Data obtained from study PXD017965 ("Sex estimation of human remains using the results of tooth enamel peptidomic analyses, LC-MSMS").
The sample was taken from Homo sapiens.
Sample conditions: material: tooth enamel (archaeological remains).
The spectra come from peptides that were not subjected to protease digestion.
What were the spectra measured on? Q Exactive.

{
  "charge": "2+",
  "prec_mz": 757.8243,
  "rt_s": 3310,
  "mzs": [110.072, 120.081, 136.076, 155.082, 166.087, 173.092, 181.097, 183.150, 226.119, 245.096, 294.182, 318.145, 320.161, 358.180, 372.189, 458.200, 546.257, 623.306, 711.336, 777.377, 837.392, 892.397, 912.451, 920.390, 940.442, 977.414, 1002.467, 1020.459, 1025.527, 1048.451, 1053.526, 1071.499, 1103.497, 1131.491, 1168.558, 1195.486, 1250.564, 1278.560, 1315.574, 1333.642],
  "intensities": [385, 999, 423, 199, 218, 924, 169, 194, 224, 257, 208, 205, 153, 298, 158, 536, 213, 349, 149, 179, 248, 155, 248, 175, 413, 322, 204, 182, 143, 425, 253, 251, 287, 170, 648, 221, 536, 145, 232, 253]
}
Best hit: GREDPMAYGAM[Oxidation]FPG
Probability: 0.90
Formula: C65H95N17O21S2 | Calculated monoisotopic mass: 1513.6330 Da | From protein: Ameloblastin (AMBN, Q9NP70) | Position in protein: 268-281 | Organism: Homo sapiens | Neutral mass: 1513.634 Da
Fragment annotation: 120.081 -> Imm-F; 173.092 -> y2; 458.200 -> b4; 1048.451 -> b10; 136.076 -> Imm-Y; 977.414 -> b9; 1195.486 -> b11; 155.082 -> y2-18; 1020.459 -> a10; 920.390 -> b8; 1131.491 -> b11-64; 892.397 -> a8; 320.161 -> y3; 1278.560 -> b12-64